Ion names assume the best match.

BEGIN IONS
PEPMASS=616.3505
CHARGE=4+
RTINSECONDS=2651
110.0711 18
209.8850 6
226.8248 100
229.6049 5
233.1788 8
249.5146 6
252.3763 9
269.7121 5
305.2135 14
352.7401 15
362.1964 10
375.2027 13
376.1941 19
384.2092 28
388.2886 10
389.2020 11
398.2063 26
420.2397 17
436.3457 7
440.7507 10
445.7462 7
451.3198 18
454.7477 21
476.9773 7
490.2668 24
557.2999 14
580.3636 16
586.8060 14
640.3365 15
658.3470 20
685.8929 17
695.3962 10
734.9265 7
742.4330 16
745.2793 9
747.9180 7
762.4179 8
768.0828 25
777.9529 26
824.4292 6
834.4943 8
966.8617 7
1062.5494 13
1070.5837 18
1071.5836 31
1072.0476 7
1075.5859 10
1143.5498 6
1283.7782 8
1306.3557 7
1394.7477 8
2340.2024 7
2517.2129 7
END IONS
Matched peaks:
451.3198,y1 +K[TMTpro]
580.3636,y2 +E
824.4292,y4 +ED
685.8929,y6++ +NK[TMTpro]
742.4330,y7++ +L
777.9529,y8++ +A
834.4943,y9++ +L
420.2397,b1 +[TMTpro]-D
557.2999,b2 +H
658.3470,b3 +T
398.2063,b4++ +H
454.7477,b5++ +L
490.2668,b6++ +A
640.3365,b3-H2O
389.2020,b4-H2O++
445.7462,b5-H2O++
110.0711,imm(H)
305.2135,tag ion
Proposed peptide: [TMTpro]-DHTHLALNK[TMTpro]EDEK[TMTpro], 99%
Modifications: a TMTpro tag on the N-terminus, a TMTpro tag on K9 and a TMTpro tag on K13 | Molecular formula: C89[13C]21H179N23[15N]6O33 | Theoretical neutral mass: 2461.3747 Da | Precursor mass error: -0.7 ppm | Matched intensity: 39% | Observed mass: 2461.373 Da | Residues the ladder does not order: N8-K9, E10-D11

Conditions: The peptides come from proteins digested with trypsin. Mass spectrometer: Orbitrap Fusion Lumos.